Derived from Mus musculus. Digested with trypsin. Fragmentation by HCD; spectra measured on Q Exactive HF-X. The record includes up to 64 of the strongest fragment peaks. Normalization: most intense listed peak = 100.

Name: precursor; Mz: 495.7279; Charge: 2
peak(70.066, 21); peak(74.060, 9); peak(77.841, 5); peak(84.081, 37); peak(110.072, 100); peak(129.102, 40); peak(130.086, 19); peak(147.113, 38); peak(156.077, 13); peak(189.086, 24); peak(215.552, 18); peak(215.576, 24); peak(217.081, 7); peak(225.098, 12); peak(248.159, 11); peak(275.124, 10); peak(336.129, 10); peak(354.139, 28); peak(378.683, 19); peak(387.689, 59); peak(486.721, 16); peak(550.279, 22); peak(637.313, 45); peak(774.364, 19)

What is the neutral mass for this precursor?
989.441 Da, where the mass equals 2 times (m/z − 1.00728).

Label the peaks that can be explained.
147.113 = y1, 248.159 = y2, 550.279 = y6, 637.313 = y7, 774.364 = y8, 387.689 = y8^2, 217.081 = b2, 354.139 = b3, 129.102 = y1-H2O, 130.086 = y1-NH3, 378.683 = y8-H2O^2, 336.129 = b3-H2O, 189.086 = a2, 486.721 = precursor-H2O^2, 225.098 = HS internal, 74.060 = imm T, 84.081 = imm K-NH3, 110.072 = imm H

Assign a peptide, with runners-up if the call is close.
SEHSGGTSTK - near certain

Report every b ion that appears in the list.
b2 and b3.